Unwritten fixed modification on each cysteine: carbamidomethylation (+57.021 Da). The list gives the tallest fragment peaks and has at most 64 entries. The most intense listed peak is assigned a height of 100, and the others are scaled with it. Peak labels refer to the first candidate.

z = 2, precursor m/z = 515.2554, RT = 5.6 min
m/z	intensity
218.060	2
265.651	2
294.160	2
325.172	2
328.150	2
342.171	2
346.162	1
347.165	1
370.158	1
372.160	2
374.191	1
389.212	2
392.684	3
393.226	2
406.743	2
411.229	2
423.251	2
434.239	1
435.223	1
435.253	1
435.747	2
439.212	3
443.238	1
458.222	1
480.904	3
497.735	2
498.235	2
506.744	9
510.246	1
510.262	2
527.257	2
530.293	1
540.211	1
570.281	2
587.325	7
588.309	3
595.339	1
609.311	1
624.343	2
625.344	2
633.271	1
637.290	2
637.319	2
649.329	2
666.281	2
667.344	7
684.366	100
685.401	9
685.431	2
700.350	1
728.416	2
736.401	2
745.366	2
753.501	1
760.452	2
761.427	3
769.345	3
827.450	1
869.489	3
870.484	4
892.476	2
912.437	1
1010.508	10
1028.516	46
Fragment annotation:
* 218.060 = b2
* 265.651 = y4²⁺
* 294.160 = y5²⁺
* 328.150 = b3-H2O
* 346.162 = b3
* 392.684 = b7²⁺
* 393.226 = y3
* 406.743 = y7²⁺
* 435.253 = y8²⁺
* 439.212 = internal-PGHF
* 506.744 = prec-NH3²⁺
* 530.293 = y4
* 570.281 = y5-NH3
* 637.290 = b6
* 667.344 = y6-NH3
* 684.366 = y6
* 869.489 = y8
Top candidate: CGKPGHFAR, confident
PTMs: only the fixed ones
Elemental formula: C44H68N16O11S
Mass error: -1.1 ppm
Share of listed intensity explained: 49%
Backbone bonds with an ion: 7 of 8
Order not fixed by the main ion series: A8-R9

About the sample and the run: Sample species: Arabidopsis thaliana. Sample details: material: seedlings; time: 10 days; extract: anti-GFP immunoprecipitation. The protease used was trypsin. Tandem mass spectra were obtained on timsTOF Pro by means of CID fragmentation.